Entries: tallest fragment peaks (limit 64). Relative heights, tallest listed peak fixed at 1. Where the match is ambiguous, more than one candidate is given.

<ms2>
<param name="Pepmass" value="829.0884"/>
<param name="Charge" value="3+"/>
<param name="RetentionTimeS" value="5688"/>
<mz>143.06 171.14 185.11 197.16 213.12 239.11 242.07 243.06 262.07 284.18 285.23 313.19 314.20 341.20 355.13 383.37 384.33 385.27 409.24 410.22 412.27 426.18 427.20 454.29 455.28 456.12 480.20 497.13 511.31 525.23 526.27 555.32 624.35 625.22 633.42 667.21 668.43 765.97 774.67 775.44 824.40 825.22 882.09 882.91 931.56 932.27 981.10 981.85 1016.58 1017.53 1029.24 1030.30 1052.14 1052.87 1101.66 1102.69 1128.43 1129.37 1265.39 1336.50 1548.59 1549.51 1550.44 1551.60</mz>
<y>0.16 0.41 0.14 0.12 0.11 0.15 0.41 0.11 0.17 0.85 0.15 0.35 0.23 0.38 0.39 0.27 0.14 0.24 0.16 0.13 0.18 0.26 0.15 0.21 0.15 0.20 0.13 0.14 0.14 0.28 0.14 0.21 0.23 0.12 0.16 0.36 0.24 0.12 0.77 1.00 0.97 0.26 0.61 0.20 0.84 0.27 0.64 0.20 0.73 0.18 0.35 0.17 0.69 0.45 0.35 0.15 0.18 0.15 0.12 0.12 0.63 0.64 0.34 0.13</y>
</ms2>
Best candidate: GLIVAAVVDVPDAHVFTN(deam)PC(cam)FDK (tentative)
Observed mass: 2484.243 Da
Interpreted peaks:
- 824.40: y14++
- 284.18: b3
- 931.56: y16++
- 774.67: y13++
- 1016.58: y18++
- 1052.14: y19++
- 981.10: y17++
- 1549.51: y13 iso1
- 1548.59: y13
- 882.09: y15++ or y7
- 171.14: b2
- 1029.24: y8
- 1101.66: y20++
- 525.23: b6
- 383.37: b4
- 426.18: a5
- 624.35: b7
- 454.29: b5
- 1128.43: y9
- 1030.30: y8 iso1
- 262.07: y2
- 409.24: y3
- 143.06: a2
- 633.42: y10++
- 1129.37: y9 iso1
- 1265.39: y10
- 1336.50: y11
- 765.97: y13-H2O++
- 625.22: b7 iso1

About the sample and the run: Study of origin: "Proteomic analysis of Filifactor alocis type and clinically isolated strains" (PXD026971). Source organism: Filifactor alocis. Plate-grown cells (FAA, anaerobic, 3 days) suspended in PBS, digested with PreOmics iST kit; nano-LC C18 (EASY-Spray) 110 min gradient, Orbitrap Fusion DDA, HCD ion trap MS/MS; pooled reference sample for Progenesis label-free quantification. Conditions of this sample: material: cells; medium: fastidious anaerobe agar; time: 3 days; extract: tryptic digest (PreOmics iST). Enzyme used for proteolysis: trypsin. Peptides were fragmented with HCD and the spectra were recorded on Orbitrap Fusion. Fragment tolerance: 0.5 m/z.